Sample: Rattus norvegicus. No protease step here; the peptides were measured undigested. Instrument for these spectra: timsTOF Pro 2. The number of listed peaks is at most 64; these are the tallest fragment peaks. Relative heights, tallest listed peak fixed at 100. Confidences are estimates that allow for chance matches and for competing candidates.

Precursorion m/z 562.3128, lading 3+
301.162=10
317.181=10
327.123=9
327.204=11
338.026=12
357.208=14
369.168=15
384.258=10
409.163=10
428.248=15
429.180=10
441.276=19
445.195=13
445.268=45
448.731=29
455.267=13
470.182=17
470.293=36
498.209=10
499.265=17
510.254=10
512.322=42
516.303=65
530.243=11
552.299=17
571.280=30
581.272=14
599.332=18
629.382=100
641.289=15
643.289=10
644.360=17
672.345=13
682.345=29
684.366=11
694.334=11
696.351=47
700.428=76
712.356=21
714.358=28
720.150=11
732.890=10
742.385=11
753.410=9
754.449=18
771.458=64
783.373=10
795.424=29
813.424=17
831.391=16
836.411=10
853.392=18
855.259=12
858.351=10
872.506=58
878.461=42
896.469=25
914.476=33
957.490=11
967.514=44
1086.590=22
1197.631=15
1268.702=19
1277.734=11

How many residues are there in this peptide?
Its length is 17 residues.

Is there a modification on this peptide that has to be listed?
No, none.

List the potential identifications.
{"LATLAEDVTAALAKQGL": "99%"}

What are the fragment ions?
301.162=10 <?>
317.181=10 <y3>
327.123=9 <?>
327.204=11 <internal AALA>
338.026=12 <?>
357.208=14 <internal ATLA>
369.168=15 <?>
384.258=10 <internal ALAK>
409.163=10 <?>
428.248=15 <y4-NH3>
429.180=10 <?>
441.276=19 <internal LAKQ>
445.195=13 <?>
445.268=45 <y4>
448.731=29 <?>
455.267=13 <?>
470.182=17 <?>
470.293=36 <b5>
498.209=10 <?>
499.265=17 <y5-NH3>
510.254=10 <?>
512.322=42 <?>
516.303=65 <y5>
530.243=11 <?>
552.299=17 <?>
571.280=30 <?>
581.272=14 <?>
599.332=18 <b6>
629.382=100 <y6>
641.289=15 <?>
643.289=10 <?>
644.360=17 <?>
672.345=13 <?>
682.345=29 <?>
684.366=11 <?>
694.334=11 <?>
696.351=47 <b7-H2O>
700.428=76 <y7>
712.356=21 <?>
714.358=28 <b7>
720.150=11 <?>
732.890=10 <?>
742.385=11 <y15-NH3++>
753.410=9 <?>
754.449=18 <y8-NH3>
771.458=64 <y8>
783.373=10 <?>
795.424=29 <b8-H2O>
813.424=17 <b8>
831.391=16 <?>
836.411=10 <?>
853.392=18 <?>
855.259=12 <?>
858.351=10 <?>
872.506=58 <y9>
878.461=42 <?>
896.469=25 <b9-H2O>
914.476=33 <b9>
957.490=11 <?>
967.514=44 <b10-H2O>
1086.590=22 <y11>
1197.631=15 <y12-H2O>
1268.702=19 <y13-H2O>
1277.734=11 <?>

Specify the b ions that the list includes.
b5, b6, b7, b8 and b9.

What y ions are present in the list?
y3, y4, y5, y6, y7, y8, y9 and y11.

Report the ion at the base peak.
The peak at m/z 629.382 is the ion y6, which here means the last 6 residues (LAKQGL), charge 1+.

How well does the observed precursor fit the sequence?
Using the theoretical m/z of 562.3208, one obtains an error of -14.3 ppm.